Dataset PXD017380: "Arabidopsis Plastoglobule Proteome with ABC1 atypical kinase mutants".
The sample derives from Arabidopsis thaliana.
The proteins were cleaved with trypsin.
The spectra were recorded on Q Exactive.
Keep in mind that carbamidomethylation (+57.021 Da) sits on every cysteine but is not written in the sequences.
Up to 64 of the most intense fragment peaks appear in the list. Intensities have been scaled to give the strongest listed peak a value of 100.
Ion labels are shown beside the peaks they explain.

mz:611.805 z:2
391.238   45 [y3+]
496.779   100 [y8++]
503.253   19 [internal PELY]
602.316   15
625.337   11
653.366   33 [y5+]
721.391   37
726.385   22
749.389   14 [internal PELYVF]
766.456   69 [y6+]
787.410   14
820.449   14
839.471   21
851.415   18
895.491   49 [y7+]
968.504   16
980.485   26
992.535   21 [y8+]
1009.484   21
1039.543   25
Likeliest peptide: DDPELYVFPK
Estimated confidence: low
Could also be: DDPEIYVFPK [low]
Mass alone cannot separate the I and L versions.